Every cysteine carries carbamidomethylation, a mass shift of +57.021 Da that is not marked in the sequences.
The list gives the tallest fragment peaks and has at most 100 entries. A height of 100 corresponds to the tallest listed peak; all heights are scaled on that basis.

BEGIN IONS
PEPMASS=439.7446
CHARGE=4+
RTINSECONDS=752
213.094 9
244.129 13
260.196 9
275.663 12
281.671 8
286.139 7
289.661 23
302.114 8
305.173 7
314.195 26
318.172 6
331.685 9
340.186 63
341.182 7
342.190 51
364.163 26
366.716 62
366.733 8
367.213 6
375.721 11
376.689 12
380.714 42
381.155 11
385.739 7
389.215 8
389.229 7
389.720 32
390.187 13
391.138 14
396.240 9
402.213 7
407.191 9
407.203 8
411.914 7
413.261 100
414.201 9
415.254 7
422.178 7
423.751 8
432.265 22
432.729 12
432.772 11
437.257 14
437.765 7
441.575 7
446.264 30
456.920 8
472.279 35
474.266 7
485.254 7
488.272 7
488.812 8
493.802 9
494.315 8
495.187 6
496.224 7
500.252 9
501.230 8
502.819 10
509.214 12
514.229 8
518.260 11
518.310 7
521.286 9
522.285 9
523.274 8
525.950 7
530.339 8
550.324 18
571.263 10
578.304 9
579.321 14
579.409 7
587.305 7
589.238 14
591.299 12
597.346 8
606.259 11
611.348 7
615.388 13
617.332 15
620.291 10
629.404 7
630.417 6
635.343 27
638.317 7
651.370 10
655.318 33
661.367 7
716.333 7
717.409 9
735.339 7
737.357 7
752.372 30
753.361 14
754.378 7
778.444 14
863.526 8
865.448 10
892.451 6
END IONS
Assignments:
mz,ion
340.186,b6^2+
342.190,b3
380.714,b7-H2O^2+
655.318,y5
389.720,b7^2+
446.264,b8^2+
752.372,y6
314.195,a3
364.163,PHE internal
289.661,b5^2+
778.444,b7
437.257,b8-H2O^2+
376.689,y6^2+
509.214,HENQ internal
381.155,HEN internal
518.260,y4
865.448,y7
493.802,b9-H2O^2+
500.252,y4-H2O
389.215,y3
501.230,y4-NH3
611.348,b11-NH3^2+
735.339,y6-NH3
Leading candidate: RANVHTVILPHENQK
Certainty: 99%
Next best: none close
Mods: none; Formula: C76H126N26O22; Precursor mass error: -2.7 ppm; Matched intensity: 36%; Bonds covered: 9 of 14; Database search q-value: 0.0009; Neutral mass: 1754.949 Da

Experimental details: The material is from Adineta vaga. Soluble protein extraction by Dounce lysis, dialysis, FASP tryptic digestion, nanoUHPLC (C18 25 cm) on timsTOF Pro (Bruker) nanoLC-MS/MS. The sample: material: whole animal soluble protein extract. Protease for the digest: trypsin. The mass spectrometer was timsTOF Pro.